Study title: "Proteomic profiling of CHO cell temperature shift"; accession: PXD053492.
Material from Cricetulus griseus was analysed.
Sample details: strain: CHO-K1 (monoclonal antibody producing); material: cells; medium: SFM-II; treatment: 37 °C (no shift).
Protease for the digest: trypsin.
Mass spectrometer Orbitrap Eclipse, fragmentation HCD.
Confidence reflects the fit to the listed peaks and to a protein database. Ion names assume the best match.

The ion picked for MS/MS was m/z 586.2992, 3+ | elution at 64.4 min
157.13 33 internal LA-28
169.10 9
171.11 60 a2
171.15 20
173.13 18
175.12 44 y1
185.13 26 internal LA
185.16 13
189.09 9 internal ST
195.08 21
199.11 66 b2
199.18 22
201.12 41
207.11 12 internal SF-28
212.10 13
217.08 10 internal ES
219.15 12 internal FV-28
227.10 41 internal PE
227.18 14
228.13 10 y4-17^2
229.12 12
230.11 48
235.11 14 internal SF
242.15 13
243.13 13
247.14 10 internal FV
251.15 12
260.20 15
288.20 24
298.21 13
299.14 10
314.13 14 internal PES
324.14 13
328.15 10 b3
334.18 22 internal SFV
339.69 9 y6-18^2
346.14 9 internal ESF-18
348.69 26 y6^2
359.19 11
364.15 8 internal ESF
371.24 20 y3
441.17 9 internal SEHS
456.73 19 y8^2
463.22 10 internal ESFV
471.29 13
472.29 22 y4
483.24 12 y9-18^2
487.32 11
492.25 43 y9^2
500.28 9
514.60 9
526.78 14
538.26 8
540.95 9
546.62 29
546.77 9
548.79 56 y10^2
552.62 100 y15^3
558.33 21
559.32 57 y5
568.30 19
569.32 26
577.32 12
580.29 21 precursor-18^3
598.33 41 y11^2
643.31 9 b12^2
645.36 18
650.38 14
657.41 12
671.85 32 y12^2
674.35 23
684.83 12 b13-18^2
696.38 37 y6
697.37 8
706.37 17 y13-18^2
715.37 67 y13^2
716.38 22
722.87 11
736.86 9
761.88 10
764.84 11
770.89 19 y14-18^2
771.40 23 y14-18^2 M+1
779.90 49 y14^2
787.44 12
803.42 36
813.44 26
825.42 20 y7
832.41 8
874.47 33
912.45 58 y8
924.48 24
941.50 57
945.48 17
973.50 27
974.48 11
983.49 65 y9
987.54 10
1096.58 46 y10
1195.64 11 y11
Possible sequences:
- TPESFVLASEHSTPVR, probability 99%
Mods: none | Calculated mass: 1755.8792 Da | Precursor error: -1.9 ppm | Matched intensity: 58% | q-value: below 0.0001 | Order not fixed by the main ion series: P14-V15